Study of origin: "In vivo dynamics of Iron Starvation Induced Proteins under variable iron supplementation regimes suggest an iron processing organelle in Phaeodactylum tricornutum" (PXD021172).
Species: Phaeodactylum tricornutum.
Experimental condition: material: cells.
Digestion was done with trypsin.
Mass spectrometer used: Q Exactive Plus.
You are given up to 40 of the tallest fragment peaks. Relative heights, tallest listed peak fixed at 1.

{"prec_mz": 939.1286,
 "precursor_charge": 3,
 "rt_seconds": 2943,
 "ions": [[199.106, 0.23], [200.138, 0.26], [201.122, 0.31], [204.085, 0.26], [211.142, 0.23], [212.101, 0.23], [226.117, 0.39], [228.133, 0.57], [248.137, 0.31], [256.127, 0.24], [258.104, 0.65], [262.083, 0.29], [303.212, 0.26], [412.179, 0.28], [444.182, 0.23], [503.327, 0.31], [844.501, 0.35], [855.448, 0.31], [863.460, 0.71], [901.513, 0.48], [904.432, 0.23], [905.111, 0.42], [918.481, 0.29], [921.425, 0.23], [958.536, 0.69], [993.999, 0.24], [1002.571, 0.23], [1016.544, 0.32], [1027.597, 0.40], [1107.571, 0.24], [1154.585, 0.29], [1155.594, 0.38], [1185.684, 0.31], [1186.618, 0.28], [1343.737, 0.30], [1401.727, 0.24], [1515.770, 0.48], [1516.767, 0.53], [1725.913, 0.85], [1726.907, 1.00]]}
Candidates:
- DAAWTANVNM[Oxidation]PID[Carbamidomethyl]GTNINGANVSIKR, probability 40%
- something unlisted, probability 60%
Fragment matches: y2 303.21, y4 503.33, y8 844.50, y9 958.54, y11 1185.68, y13 1343.74, y14 1515.77, y16 1725.91, y16^2 863.46, y18^2 994.00, y22^2 1186.62, b3 258.10, b4 444.18, y3-17^2 200.14, y14 M+1 1516.77, y16 M+1 1726.91